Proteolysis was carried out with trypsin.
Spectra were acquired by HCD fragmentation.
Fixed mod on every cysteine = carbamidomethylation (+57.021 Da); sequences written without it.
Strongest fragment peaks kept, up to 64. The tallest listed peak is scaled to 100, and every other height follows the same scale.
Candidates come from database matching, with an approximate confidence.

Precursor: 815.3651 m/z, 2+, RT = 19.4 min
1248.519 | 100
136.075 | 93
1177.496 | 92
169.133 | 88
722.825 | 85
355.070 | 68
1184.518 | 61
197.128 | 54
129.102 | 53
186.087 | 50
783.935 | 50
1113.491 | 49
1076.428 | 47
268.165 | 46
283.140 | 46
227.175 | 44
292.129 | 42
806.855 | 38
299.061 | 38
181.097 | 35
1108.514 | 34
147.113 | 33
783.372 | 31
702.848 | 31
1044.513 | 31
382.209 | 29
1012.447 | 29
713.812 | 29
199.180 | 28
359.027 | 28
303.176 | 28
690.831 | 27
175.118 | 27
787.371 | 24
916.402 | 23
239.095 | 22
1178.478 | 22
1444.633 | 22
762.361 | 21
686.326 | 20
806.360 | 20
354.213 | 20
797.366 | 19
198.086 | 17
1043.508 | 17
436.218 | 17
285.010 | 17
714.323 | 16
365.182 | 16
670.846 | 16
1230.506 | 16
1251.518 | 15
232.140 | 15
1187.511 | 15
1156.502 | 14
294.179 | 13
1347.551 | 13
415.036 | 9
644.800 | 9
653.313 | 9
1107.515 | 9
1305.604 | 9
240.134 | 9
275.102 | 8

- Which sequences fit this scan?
  1. ANPVATCETSM(ox)GTFK (prob. 99%)

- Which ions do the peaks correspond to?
  * 129.102 = y1-H2O
* 147.113 = y1
* 186.087 = b2
* 268.165 = int. PVA
* 283.140 = b3
* 294.179 = y2
* 354.213 = a4
* 365.182 = b4-NH3
* 382.209 = b4
* 436.218 = b5-NH3
* 686.326 = y6
* 713.812 = y13-H2O++
* 714.323 = b7
* 722.825 = y13++
* 787.371 = y7
* 806.360 = parent-H2O++
* 806.855 = parent-NH3++
* 916.402 = y8
* 1076.428 = y9
* 1113.491 = y10-CH4SO
* 1177.496 = y10
* 1178.478 = b11
* 1184.518 = y11-CH4SO
* 1230.506 = y11-H2O
* 1248.519 = y11
* 1444.633 = y13

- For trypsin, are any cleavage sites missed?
  No.

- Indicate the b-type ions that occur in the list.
  b2, b3, b4, b7 and b11.

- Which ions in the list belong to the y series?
  y1, y2, y6, y7, y8, y9, y10, y11 and y13.